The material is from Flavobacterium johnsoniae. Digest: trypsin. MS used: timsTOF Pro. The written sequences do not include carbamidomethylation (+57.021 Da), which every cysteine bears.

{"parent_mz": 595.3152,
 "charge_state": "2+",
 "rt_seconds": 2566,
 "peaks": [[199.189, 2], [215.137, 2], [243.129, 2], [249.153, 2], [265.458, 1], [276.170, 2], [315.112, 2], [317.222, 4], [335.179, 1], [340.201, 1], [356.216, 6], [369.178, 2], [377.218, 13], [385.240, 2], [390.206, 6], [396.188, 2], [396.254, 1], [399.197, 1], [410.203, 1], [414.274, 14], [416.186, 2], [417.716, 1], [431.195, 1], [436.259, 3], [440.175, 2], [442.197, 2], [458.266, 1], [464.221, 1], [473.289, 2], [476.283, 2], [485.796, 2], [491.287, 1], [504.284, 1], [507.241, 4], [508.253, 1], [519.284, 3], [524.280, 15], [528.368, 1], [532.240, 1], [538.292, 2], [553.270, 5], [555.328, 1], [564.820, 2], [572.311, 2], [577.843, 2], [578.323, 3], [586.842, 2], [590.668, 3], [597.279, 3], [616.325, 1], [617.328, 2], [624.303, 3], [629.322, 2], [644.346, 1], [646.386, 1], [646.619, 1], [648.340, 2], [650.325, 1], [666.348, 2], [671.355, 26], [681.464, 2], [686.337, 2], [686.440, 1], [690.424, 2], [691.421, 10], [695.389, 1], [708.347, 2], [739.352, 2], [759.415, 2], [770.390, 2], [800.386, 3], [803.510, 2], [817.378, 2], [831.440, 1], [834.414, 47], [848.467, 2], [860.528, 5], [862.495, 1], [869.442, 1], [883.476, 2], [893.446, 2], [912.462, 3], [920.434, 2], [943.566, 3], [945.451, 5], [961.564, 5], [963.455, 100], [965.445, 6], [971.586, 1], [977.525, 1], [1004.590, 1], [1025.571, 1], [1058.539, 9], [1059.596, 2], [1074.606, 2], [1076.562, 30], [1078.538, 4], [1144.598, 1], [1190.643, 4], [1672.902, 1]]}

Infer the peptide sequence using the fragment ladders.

Precursor (2+) at m/z 595.3152: neutral mass 1188.616 Da.

Start at 19.018 (water plus a proton) and follow the y series from the C-terminus:
y2 276.170: +257.152 = a gap that may be E + K, or R + T (this step gives no order)
y3 377.218: +101.048 = T
y4 524.280: +147.062 = F
y5 671.355: +147.075 = F
y6 834.414: +163.059 = Y
y7 963.455: +129.041 = E
Between the last y ion and the whole peptide (MH+): 226.17 = possibly L/I + L/I

Here is the b series, read from the N-terminus and starting from a proton (1.007):
b(n) 356.216: +355.209 = a gap that this step does not resolve
b(n) 519.284: +163.068 = Y
b(n) 666.348: +147.064 = F

Combined: [226.17 Da]EYFFT[257.152 Da]. These steps give only the mass of each gap.

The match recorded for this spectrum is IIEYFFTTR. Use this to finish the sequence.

The gap of 226.17 is II, calculated 226.168.
The gap of 257.152 is TR, calculated 257.149.
Calculated mass 1188.618 Da; observed 1188.616 Da.

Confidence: firm, 99%
Peak identities:
963.455 → y7
834.414 → y6
1076.562 → y8
671.355 → y5
524.280 → y4
377.218 → y3
1058.539 → y8-H2O
356.216 → b3
945.451 → y7-H2O
553.270 → internal IEYF
519.284 → b4
666.348 → b5
817.378 → y6-NH3
648.340 → b5-H2O
276.170 → y2
491.287 → a4
417.716 → y6^2
Probably co-isolated: INTGIYIPGLK (2+, m/z 594.85): y3 317.222, y4 414.274, y6 690.424, y7 803.510, y8 860.528